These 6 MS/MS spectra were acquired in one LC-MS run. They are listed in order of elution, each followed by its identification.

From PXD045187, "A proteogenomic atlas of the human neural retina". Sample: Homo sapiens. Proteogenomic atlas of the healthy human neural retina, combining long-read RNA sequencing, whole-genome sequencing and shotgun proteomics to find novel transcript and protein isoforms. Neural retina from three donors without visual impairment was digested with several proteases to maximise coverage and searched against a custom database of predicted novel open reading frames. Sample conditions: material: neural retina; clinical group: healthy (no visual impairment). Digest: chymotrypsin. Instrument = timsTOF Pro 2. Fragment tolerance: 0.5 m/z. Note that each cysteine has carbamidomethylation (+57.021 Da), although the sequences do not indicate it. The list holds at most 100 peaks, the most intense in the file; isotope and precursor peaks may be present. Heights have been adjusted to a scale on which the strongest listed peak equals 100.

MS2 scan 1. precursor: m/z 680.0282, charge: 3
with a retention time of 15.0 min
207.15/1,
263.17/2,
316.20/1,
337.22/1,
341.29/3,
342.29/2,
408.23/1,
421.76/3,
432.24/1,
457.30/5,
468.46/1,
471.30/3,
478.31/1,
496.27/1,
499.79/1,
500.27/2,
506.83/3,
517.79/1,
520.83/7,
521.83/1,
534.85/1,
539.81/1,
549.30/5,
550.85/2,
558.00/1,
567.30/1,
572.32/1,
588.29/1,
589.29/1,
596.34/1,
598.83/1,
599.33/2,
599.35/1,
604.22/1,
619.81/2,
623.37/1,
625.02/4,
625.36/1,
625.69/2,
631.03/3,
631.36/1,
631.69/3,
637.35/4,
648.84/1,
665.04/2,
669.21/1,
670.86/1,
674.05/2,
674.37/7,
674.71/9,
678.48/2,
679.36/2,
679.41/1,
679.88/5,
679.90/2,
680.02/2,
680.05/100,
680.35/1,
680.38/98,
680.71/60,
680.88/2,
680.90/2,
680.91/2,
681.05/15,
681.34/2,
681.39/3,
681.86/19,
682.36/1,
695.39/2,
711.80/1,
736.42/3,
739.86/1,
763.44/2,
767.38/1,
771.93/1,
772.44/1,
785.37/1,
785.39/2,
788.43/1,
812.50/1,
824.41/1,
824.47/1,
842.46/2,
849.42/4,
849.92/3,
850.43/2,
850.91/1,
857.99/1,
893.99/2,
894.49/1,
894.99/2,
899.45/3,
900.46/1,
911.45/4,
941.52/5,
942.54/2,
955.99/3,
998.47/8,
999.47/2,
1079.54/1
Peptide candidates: {"KLVKEDEVVSSEKAKDSF": 0.99}
Chemical formula: C89H148N22O32
Theoretical neutral mass: 2037.0630 Da
Neutral mass: 2037.063 Da
What each peak is: 998.47 y9, 674.37 prec-H2O+++, 520.83 b9++, 941.52 b8, 549.30 y10++, 637.35 y17+++, 911.45 y8, 849.42 y15++, 899.45 y16++, 955.99 y17++, 471.30 b8++, 341.29 b3, 421.76 b7++, 736.42 b13++, 942.54 b8 13C, 695.39 y6, 842.46 b7, 999.47 y9 13C, 785.39 y14++, 496.27 y4, 567.30 y5, 499.79 y9++, 824.41 y7, 771.93 b14++

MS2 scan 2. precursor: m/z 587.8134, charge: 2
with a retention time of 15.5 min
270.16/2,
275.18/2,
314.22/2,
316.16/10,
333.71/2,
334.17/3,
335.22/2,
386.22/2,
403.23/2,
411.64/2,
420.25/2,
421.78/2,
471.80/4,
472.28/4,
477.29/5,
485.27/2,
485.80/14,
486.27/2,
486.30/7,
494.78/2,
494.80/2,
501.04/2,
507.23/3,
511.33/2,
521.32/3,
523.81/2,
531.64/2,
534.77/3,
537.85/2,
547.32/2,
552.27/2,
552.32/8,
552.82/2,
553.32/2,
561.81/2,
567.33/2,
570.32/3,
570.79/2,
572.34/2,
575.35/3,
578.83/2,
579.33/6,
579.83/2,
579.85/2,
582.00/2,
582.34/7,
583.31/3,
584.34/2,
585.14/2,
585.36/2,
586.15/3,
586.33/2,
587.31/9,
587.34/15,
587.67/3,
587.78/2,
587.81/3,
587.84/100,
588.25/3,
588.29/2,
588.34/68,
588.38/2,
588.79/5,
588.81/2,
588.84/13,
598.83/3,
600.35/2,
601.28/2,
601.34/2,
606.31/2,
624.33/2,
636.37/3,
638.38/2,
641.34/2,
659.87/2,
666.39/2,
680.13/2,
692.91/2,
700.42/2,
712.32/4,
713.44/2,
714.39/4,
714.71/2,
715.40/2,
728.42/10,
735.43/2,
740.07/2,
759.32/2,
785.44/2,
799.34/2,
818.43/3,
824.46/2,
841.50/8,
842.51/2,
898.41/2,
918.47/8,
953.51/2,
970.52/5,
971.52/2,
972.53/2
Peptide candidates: {"AGKTNQKLEW": 0.99}
Chemical formula: C52H83N15O16
Theoretical neutral mass: 1173.6142 Da
Neutral mass: 1173.612 Da
What each peak is: 485.80 b9++, 728.42 b7, 918.47 y7, 552.32 y9++, 841.50 b8, 582.34 b6-H2O, 970.52 b9, 472.28 b5, 575.35 y4, 334.17 y2, 824.46 b8-NH3, 971.52 b9 13C, 578.83 prec-H2O++, 600.35 b6, 842.51 b8 13C, 953.51 b9-NH3

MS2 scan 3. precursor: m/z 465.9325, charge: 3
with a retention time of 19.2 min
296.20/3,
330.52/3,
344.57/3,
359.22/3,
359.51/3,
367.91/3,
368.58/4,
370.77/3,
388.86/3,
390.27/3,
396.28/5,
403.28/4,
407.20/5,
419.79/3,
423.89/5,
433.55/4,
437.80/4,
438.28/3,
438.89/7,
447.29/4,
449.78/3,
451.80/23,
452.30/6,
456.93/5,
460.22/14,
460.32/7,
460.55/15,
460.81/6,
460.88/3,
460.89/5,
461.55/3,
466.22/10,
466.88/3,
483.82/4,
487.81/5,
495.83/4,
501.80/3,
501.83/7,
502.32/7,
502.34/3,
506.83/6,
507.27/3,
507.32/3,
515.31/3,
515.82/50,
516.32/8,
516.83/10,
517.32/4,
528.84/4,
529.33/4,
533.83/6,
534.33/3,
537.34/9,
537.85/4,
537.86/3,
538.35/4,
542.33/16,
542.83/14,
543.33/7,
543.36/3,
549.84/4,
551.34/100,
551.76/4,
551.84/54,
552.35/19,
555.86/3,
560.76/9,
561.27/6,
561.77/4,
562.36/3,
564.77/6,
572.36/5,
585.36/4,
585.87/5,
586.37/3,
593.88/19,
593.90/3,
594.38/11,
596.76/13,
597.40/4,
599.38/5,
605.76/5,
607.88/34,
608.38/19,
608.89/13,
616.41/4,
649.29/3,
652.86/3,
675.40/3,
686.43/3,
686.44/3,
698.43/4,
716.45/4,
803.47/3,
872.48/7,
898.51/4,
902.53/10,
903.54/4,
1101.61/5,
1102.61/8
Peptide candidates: {"TKKGSITSVQAIY": 0.99}
Chemical formula: C62H106N16O20
Theoretical neutral mass: 1394.7769 Da
Neutral mass: 1394.776 Da
What each peak is: 551.34 b11++, 515.82 b10++, 607.88 b12++, 451.80 b9++, 542.33 b11-H2O++, 460.22 prec-H2O+++, 902.53 b9, 502.32 b5, 1101.61 b11, 903.54 b9 13C, 716.45 b7, 803.47 b8

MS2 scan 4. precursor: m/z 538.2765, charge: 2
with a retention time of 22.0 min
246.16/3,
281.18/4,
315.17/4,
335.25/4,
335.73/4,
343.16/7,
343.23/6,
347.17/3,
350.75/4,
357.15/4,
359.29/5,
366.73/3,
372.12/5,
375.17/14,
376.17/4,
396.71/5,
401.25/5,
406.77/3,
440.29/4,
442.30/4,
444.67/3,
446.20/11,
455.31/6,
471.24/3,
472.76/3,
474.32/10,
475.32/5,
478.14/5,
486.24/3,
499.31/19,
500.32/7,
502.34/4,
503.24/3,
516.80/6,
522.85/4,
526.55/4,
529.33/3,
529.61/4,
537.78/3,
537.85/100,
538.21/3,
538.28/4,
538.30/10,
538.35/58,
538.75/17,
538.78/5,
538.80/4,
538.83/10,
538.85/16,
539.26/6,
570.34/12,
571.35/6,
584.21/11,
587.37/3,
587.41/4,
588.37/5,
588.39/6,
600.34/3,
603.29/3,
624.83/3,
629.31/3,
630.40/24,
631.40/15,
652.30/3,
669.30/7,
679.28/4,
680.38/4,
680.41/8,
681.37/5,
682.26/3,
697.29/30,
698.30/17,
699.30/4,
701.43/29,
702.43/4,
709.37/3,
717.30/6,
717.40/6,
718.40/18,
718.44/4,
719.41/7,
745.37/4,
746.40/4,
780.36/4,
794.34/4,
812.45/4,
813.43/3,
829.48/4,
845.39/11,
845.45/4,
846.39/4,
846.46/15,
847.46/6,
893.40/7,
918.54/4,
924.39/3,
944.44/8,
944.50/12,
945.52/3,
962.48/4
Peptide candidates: {"MDQAGVDKVL": 0.99}
Chemical formula: C45H78N12O16S
Theoretical neutral mass: 1074.5379 Da
Neutral mass: 1074.538 Da
What each peak is: 701.43 y7, 630.40 y6, 375.17 b3, 944.50 y9, 845.39 b8, 446.20 b4, 474.32 y4, 717.30 b7, 359.29 y3, 812.45 y8-NH3, 829.48 y8, 357.15 b3-H2O, 702.43 y7 13C, 376.17 b3 13C, 529.33 prec-H2O++, 347.17 a3, 945.52 y9 13C

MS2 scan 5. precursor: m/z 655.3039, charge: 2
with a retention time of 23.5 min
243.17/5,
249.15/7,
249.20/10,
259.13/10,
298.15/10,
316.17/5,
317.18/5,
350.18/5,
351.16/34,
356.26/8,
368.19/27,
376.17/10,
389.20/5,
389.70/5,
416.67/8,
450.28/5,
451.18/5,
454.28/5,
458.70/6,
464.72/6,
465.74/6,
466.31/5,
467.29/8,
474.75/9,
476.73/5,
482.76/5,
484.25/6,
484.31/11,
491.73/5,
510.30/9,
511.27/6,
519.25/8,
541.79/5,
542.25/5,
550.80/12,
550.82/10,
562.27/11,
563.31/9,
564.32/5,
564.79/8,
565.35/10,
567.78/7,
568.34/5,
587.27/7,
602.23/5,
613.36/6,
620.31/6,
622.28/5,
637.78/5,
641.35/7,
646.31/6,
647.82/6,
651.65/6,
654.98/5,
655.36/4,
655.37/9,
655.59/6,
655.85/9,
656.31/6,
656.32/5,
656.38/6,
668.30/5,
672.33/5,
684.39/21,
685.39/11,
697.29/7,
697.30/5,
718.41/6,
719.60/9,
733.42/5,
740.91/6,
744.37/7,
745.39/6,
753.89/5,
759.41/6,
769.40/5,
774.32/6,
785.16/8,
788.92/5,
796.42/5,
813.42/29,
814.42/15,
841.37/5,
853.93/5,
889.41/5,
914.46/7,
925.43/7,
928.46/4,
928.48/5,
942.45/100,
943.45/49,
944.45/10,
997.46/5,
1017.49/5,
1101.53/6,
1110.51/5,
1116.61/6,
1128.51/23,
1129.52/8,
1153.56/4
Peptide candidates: {"KNLQEAEEWY": 0.99}
Chemical formula: C59H84N14O20
Theoretical neutral mass: 1308.5986 Da
Neutral mass: 1308.593 Da
What each peak is: 942.45 b8, 943.45 b8 13C, 351.16 y2-NH3, 813.42 b7, 368.19 y2, 1128.51 b9, 684.39 b6, 814.42 b7 13C, 484.31 b4, 685.39 b6 13C, 467.29 b4-NH3, 1129.52 b9 13C, 564.79 b9++, 356.26 b3, 697.29 y5, 925.43 b8-NH3, 613.36 b5, 1110.51 b9-H2O, 466.31 b4-H2O, 350.18 y2-H2O, 243.17 b2, 796.42 b7-NH3

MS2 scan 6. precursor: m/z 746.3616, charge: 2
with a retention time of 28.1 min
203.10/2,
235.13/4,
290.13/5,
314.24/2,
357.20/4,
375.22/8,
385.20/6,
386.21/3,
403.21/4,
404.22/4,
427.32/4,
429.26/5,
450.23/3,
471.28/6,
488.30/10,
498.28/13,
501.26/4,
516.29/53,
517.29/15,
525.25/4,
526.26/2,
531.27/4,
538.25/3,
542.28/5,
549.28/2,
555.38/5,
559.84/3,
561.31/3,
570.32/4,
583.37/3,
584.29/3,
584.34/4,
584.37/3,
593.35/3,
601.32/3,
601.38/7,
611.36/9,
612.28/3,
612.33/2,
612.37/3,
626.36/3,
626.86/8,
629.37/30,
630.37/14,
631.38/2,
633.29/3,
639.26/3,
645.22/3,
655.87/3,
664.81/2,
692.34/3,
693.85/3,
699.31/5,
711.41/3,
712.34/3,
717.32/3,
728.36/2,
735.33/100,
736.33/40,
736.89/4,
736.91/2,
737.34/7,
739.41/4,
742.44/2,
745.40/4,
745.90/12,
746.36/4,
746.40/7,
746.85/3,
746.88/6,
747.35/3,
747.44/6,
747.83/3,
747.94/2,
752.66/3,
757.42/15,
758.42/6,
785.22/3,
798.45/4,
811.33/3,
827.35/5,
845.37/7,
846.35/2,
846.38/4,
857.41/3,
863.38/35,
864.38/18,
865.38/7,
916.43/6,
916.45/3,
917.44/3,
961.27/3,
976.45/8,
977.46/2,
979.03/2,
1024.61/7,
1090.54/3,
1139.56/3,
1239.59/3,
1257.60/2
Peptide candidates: {"SDSLLIQPTSAGSTD": 0.99}
Chemical formula: C61H102N16O27
Theoretical neutral mass: 1490.7100 Da
Neutral mass: 1490.709 Da
What each peak is: 735.33 y8, 516.29 b5, 736.33 y8 13C, 863.38 y9, 629.37 b6, 864.38 y9 13C, 517.29 b5 13C, 757.42 b7, 630.37 b6 13C, 498.28 b5-H2O, 488.30 a5, 611.36 b6-H2O, 976.45 y10, 375.22 a4, 601.38 a6, 845.37 y9-H2O, 1024.61 b10-H2O, 758.42 b7 13C, 385.20 b4-H2O, 290.13 b3, 235.13 y2, 739.41 b7-H2O, 403.21 b4, 717.32 y8-H2O, 612.28 b6-H2O 13C, 1239.59 b13-H2O, 450.23 y5, 1257.60 b13, 203.10 b2, 977.46 y10 13C